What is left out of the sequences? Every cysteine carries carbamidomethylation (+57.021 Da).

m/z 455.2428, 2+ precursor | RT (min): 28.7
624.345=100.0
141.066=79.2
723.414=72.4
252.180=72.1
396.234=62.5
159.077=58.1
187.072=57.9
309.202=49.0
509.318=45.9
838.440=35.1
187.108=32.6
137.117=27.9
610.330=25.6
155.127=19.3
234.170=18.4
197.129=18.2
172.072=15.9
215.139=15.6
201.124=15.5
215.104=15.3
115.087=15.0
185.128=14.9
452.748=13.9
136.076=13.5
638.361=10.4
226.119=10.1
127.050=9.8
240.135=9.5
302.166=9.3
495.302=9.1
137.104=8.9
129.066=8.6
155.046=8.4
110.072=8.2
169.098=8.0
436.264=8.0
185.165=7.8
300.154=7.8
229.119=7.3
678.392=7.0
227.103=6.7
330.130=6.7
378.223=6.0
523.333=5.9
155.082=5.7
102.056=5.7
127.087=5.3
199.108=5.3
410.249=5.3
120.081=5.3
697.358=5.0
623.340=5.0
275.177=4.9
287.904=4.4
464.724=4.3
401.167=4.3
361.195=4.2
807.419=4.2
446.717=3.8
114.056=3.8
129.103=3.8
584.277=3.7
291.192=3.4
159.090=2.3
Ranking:
1. ADVDISGPK(+8.01) - 0.99
Elemental formula: C32[13C]6H64N8[15N]2O15; Calculated mass: 908.4695 Da; Intensity explained: 63%; Backbone bonds with an ion: 8 of 8; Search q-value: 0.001; Source protein: Neuroblast differentiation-associated protein AHNAK (AHNAK, Q09666); Observed mass: 908.471 Da; Stretches of unproven order: none
Labelled peaks:
624.345=100.0 "y6"
141.066=79.2 "?"
723.414=72.4 "y7"
252.180=72.1 "y2"
396.234=62.5 "y4"
159.077=58.1 "a2"
187.072=57.9 "b2"
309.202=49.0 "y3"
509.318=45.9 "y5"
838.440=35.1 "y8"
187.108=32.6 "internal-DV-CO"
137.117=27.9 "y1-H2O"
610.330=25.6 "?"
155.127=19.3 "y1"
234.170=18.4 "y2-H2O"
197.129=18.2 "?"
172.072=15.9 "?"
215.139=15.6 "?"
201.124=15.5 "internal-IS"
215.104=15.3 "internal-DV"
115.087=15.0 "?"
185.128=14.9 "?"
452.748=13.9 "?"
136.076=13.5 "?"
638.361=10.4 "?"
226.119=10.1 "?"
127.050=9.8 "?"
240.135=9.5 "?"
302.166=9.3 "?"
495.302=9.1 "?"
137.104=8.9 "?"
129.066=8.6 "?"
155.046=8.4 "?"
110.072=8.2 "?"
169.098=8.0 "?"
436.264=8.0 "?"
185.165=7.8 "?"
300.154=7.8 "?"
229.119=7.3 "internal-DI"
678.392=7.0 "?"
227.103=6.7 "?"
330.130=6.7 "internal-DVD"
378.223=6.0 "y4-H2O"
523.333=5.9 "?"
155.082=5.7 "internal-GP"
102.056=5.7 "?"
127.087=5.3 "internal-GP-CO"
199.108=5.3 "?"
410.249=5.3 "?"
120.081=5.3 "?"
697.358=5.0 "?"
623.340=5.0 "?"
275.177=4.9 "?"
287.904=4.4 "?"
464.724=4.3 "?"
401.167=4.3 "b4"
361.195=4.2 "?"
807.419=4.2 "?"
446.717=3.8 "?"
114.056=3.8 "?"
129.103=3.8 "?"
584.277=3.7 "?"
291.192=3.4 "y3-H2O"
159.090=2.3 "?"

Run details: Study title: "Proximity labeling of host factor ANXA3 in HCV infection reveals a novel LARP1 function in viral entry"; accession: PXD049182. Sample conditions: organism: Homo sapiens; hepatitis C virus; strain: Huh7.5; material: cell lysate streptavidin pull-down; extract: biotinylated proteins, streptavidin enrichment, in-gel trypsin digest. Digestion protease: trypsin. Spectra were acquired by HCD fragmentation; the instrument was Q Exactive.